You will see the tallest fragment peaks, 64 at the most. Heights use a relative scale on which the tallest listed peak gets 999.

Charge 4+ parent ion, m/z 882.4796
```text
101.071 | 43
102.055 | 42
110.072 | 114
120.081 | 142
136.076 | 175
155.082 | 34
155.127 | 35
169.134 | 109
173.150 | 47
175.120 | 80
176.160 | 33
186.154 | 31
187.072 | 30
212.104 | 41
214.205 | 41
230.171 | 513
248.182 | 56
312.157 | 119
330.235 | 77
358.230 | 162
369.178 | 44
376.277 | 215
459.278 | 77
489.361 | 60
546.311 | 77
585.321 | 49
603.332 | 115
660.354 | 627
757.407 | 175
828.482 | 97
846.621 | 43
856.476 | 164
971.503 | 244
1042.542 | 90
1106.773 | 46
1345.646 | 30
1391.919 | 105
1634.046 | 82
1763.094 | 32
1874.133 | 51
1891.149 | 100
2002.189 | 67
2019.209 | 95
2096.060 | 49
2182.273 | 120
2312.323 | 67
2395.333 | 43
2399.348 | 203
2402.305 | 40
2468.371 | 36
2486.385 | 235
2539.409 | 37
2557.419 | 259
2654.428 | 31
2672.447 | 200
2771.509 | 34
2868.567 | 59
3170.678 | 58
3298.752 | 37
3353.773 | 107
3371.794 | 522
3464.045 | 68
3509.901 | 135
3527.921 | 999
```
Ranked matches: {"[TMT6plex]-QTSGGPVDASSEYQQELERELFK[TMT6plex]LK[TMT6plex]": "99%"}
Mods: a TMT 6/10/11-plex tag on the N-terminus, a TMT 6/10/11-plex tag on K23 and a TMT 6/10/11-plex tag on K25; Formula: C147[13C]12H255N36[15N]3O50; Mass error: -0.9 ppm; Intensity explained: 54%; Bonds covered: 19 of 24; Source protein: ATP synthase peripheral stalk subunit F6, mitochondrial (ATP5PF, P18859); Species: Homo sapiens; Observed mass: 3525.889 Da; Order not fixed by the main ion series: S10-E12, L17-E18, R19-E20, L21-F22
Fragment annotation:
- 660.35: b5
- 230.17: cleaved tag
- 971.50: b8
- 376.28: y1
- 757.41: b6
- 136.08: Y immonium
- 856.48: b7
- 358.23: b1
- 120.08: F immonium
- 2182.27: y13
- 312.16: int. PVD
- 603.33: b4
- 1391.92: y7
- 1891.15: y11
- 828.48: a7
- 2019.21: y12
- 1042.54: b9
- 1634.05: y9
- 459.28: b2
- 546.31: b3
- 330.24: a1
- 2002.19: y12-NH3
- 489.36: y2
- 1874.13: y11-NH3
- 585.32: b4-H2O
- 1106.77: y5
- 369.18: int. GPVD
- 101.07: Q immonium
- 846.62: y3
- 102.06: E immonium
- 212.10: int. GGP
- 2539.41: y17-NH3
- 2468.37: y16-NH3
- 155.08: int. GP
- 1763.09: y10
- 2654.43: y18-NH3
- 187.07: int. DA
- 1345.65: b12

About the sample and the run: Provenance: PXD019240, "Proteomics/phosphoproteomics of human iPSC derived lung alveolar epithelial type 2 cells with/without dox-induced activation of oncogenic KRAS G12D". organism=Homo sapiens. The digest was prepared with trypsin. Mass spectrometer used: Q Exactive HF-X. These are deconvoluted peaks, so an ion of higher charge, the precursor included, can appear at its 1+ m/z.